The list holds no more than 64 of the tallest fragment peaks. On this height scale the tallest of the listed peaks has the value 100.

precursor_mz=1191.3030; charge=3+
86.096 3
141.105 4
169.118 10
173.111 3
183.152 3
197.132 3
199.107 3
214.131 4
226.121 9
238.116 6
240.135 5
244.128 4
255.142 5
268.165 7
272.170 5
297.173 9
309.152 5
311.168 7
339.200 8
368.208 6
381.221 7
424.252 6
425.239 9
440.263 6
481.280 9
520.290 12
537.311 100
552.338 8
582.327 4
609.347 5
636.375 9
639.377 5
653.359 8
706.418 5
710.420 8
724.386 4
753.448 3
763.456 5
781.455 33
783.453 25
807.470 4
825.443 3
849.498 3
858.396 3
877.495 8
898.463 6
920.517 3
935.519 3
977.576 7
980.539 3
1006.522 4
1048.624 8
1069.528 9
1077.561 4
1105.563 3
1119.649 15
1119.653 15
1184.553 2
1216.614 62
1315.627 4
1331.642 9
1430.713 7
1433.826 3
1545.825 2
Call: KPAAALSAAPVAAAATAATPASAPLVDFGNDFVPPAPR, 0.90
PTMs: none | Molecular formula: C162H255N43O48 | Matched intensity: 69% | Bond coverage: 18 of 37 | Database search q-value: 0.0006 | Measured neutral mass: 3570.887 Da | Order not fixed by the main ion series: K1-S7, P10-V11, A14-T16, A18-L25, G29-N30, P35-A36, P37-R38
Peak assignments:
imm L/I 86.096
int TP 199.107
int PAA 240.135
int AAT 244.128
y2-NH3 255.142
b6-NH3^2+ 268.165
y2 272.170
int AAPV 339.200
int PAAAL 424.252
int PLVD 425.239
y4 440.263
int PVAAAA 481.280
y5-NH3 520.290
y5 537.311
y6 636.375
b7 639.377
b8 710.420
b9-H2O 763.456
b9 781.455
y7 783.453
y8 898.463
b11 977.576
b12 1048.624
y10 1069.528
y22^2+ 1105.563
b13 1119.653
y11 1216.614
y12 1331.642
y13 1430.713
b17 1433.826

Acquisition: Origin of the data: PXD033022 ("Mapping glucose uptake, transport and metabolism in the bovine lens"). The origin of the sample is Bos taurus. Digestion of the proteins employed trypsin. Acquired on TripleTOF 5600.